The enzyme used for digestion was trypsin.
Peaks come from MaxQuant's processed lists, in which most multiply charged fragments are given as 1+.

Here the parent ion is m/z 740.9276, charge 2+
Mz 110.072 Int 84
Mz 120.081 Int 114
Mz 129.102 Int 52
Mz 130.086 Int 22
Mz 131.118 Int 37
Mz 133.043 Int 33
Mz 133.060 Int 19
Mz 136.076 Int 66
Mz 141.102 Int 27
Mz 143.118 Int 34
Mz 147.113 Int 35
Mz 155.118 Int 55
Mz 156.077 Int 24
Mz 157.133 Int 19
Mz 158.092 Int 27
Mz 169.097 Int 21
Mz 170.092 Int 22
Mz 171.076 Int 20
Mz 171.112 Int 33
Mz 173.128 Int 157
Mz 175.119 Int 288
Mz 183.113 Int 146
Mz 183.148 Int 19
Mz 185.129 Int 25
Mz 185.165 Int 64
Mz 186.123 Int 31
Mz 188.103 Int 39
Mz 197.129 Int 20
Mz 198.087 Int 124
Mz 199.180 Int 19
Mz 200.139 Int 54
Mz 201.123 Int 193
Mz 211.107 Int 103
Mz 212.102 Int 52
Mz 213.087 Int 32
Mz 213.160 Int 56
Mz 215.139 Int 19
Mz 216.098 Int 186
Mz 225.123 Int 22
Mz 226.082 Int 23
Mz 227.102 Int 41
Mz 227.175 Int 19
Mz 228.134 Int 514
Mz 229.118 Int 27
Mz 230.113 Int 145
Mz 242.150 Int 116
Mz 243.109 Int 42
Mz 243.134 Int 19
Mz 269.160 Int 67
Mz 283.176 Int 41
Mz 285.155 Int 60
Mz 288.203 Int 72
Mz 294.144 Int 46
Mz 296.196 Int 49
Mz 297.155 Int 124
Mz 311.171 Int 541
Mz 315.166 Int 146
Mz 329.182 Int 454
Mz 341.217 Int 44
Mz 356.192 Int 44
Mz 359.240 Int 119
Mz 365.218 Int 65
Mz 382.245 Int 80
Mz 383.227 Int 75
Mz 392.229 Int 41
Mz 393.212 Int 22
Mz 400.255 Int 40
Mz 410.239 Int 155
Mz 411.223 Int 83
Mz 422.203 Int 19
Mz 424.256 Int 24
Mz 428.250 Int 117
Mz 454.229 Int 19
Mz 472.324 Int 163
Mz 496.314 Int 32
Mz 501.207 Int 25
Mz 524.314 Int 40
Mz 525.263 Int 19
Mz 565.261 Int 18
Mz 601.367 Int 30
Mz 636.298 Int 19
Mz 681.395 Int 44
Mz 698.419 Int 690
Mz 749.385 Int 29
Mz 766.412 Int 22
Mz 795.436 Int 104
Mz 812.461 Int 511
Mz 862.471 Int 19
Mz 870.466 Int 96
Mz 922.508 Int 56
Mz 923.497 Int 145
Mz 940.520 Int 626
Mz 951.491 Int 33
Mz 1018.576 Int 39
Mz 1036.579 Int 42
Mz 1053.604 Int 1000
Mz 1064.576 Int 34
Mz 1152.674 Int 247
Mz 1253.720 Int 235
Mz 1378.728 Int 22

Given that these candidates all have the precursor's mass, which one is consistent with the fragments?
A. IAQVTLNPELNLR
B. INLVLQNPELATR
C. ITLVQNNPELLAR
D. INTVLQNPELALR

D - INTVLQNPELALR.

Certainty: 0.99
Interpreted peaks:
m/z 157.133: int LA-CO
m/z 158.092: y1-NH3
m/z 173.128: int TV-CO
m/z 175.119: y1
m/z 183.113: int TV-H2O
m/z 185.129: int LA
m/z 185.165: int VL-CO
m/z 188.103: int NT-CO
m/z 198.087: int NT-H2O
m/z 200.139: a2
m/z 201.123: int TV
m/z 211.107: b2-NH3
m/z 212.102: int NP
m/z 213.160: int VL
m/z 215.139: int EL-CO
m/z 216.098: int NT
m/z 225.123: int EL-H2O
m/z 227.102: int PE
m/z 228.134: b2
m/z 242.150: int LQ
m/z 243.109: int QN
m/z 243.134: int EL
m/z 288.203: y2
m/z 297.155: int NTV-H2O
m/z 311.171: b3-H2O
m/z 315.166: int NTV
m/z 329.182: b3
m/z 341.217: int VLQ
m/z 356.192: int LQN
m/z 359.240: y3
m/z 400.255: a4
m/z 410.239: b4-H2O
m/z 411.223: b4-NH3
m/z 428.250: b4
m/z 454.229: int NPEL
m/z 472.324: y4
m/z 601.367: y5
m/z 681.395: y6-NH3
m/z 698.419: y6
m/z 766.412: b7-NH3
m/z 795.436: y7-NH3
m/z 812.461: y7
m/z 862.471: b8-H2O
m/z 922.508: y8-H2O
m/z 923.497: y8-NH3
m/z 940.520: y8
m/z 1036.579: y9-NH3
m/z 1053.604: y9
m/z 1152.674: y10
m/z 1253.720: y11